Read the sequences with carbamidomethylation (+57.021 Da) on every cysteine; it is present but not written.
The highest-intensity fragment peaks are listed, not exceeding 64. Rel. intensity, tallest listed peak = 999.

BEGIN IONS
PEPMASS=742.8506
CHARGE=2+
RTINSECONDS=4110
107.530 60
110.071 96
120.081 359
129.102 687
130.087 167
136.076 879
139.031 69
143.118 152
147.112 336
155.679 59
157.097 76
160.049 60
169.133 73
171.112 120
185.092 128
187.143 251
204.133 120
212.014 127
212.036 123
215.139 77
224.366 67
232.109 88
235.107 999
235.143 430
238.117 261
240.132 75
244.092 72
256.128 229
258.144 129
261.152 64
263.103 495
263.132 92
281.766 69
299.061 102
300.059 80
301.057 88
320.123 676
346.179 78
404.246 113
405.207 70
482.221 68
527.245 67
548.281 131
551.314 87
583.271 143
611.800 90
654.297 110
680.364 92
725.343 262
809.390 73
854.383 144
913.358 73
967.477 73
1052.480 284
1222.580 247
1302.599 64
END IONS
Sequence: DFGIQEDEFKEK, probability 99%
Elemental formula: C66H97N15O24
Error: +2.4 ppm
Intensity explained: 46%
Observed mass: 1483.687 Da
Fragment ions: 120.08 is imm. F, 129.10 is y1-H2O, 130.09 is y1-NH3, 147.11 is y1, 235.11 is a2, 258.14 is y2-H2O, 263.10 is b2, 320.12 is b3, 404.25 is y3, 551.31 is y4, 611.80 is y10++, 680.36 is y5, 1052.48 is y8, 1222.58 is y10

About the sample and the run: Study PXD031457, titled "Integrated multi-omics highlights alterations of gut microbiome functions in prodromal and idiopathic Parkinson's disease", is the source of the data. Conditions of this sample: organism: human gut metagenome; material: feces. The proteins had been digested by trypsin. Note that the instrument was Q Exactive HF.